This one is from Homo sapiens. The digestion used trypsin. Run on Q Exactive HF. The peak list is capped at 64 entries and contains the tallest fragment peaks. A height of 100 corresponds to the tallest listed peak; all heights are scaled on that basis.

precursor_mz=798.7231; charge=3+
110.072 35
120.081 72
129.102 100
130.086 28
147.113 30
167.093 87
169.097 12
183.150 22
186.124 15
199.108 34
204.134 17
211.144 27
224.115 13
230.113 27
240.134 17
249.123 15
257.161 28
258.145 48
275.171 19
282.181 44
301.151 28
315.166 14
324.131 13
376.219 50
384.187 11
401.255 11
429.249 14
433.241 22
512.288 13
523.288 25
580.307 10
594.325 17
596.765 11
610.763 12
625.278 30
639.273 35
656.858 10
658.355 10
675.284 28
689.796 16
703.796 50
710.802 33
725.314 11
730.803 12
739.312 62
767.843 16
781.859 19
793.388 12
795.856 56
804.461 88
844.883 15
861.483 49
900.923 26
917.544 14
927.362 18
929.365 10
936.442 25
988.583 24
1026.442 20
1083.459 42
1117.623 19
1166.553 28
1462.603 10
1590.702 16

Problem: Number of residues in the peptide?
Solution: Residues: 21.

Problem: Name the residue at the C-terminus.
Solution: Lysine, i.e. K.

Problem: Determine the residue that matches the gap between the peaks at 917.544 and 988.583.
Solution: Gap: 71.039 | Match: alanine (A) | Residue mass: 71.037

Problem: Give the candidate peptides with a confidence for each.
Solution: KGDTFSC[Carbamidomethyl]MVGH[Carbamidomethyl]EALPLAFTQK
ID confidence: fairly confident

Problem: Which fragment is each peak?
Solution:
mz,ion
129.10,y1-H2O
804.46,y7
120.08,immonium F
739.31,b13++
795.86,b14++
376.22,y3
703.80,b12++
258.15,y2-NH3
282.18,int(ALP)
1083.46,b10
639.27,b11++
110.07,immonium H
147.11,y1
301.15,b3
130.09,y1-NH3
257.16,y2-H2O
230.11,int(TQ)
211.14,int(LP)
900.92,b16++
523.29,y4
936.44,b17++
988.58,y9
183.15,int(LP-CO)
1026.44,b9
275.17,y2
1117.62,y10
927.36,b8
594.33,y5
1590.70,b14
186.12,b2
249.12,int(TF)
917.54,y8
429.25,int(PLAF)
324.13,int(H[Carbamidomethyl]E)
730.80,b13-NH3++
169.10,b2-NH3
384.19,b4-H2O
658.36,int(PLAFTQ)